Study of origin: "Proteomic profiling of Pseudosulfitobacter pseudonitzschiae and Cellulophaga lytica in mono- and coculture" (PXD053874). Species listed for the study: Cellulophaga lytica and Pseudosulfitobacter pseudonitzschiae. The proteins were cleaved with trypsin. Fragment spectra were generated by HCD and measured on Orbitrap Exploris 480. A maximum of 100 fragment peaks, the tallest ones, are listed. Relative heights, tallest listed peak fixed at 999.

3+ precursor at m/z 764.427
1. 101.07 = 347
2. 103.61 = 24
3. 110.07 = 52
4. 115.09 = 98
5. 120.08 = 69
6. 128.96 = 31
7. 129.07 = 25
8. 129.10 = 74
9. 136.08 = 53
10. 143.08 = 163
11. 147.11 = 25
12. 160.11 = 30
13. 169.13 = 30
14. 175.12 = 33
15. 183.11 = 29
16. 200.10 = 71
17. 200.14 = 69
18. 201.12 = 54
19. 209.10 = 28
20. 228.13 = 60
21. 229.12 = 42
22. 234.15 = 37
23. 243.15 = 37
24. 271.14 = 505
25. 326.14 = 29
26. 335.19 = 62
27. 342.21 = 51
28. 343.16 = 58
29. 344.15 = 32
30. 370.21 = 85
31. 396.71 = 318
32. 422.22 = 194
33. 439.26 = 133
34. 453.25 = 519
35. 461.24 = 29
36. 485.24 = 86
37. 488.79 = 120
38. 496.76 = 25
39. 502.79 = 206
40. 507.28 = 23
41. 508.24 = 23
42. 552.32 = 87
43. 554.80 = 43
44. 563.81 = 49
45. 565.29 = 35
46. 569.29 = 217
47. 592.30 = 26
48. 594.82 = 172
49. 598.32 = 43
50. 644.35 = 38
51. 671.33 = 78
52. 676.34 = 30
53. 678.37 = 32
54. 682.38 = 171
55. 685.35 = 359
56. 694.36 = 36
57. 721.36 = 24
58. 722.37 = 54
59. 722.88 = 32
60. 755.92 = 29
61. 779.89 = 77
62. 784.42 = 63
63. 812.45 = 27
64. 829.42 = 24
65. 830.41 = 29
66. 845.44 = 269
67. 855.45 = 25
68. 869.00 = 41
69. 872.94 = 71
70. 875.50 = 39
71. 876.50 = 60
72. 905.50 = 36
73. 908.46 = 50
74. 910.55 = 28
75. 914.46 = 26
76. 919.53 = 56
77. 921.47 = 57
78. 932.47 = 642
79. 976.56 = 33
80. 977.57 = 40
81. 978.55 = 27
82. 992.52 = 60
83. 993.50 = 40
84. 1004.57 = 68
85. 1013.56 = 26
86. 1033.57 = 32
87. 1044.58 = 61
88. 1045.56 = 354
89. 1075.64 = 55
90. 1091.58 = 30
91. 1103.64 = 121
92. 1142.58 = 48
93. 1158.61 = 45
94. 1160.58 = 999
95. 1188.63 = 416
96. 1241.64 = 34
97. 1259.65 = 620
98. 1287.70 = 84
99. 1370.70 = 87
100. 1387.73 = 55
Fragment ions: 110.07 [H immonium]; 120.08 [F immonium]; 136.08 [Y immonium]; 175.12 [y1]; 396.71 [b7++]; 453.25 [b8++]; 461.24 [y6++]; 496.76 [y7++]; 502.79 [b9++]; 552.32 [b10++]; 565.29 [b5]; 594.82 [y9++]; 644.35 [y10++]; 671.33 [y4]; 678.37 [b6]; 784.42 [y5]; 905.50 [b8]; 921.47 [y6]; 992.52 [y7]; 1004.57 [b9]; 1075.64 [a10]; 1091.58 [y8]; 1103.64 [b10]; 1188.63 [y9]; 1287.70 [y10]
Assignment: DRVGHINLVVPVAHIWYFR, 0.99
Elemental formula: C109H163N31O24
Calculated mass: 2290.2487 Da
Intensity explained: 26%
Backbone bonds with an ion: 12 of 18
Source protein: DNA-directed RNA polymerase subunit beta' (rpoC, F0RA29)
Protein's organism: Cellulophaga lytica
Measured neutral mass: 2290.259 Da
Order not shown by the fragments: D1-H5, W16-F18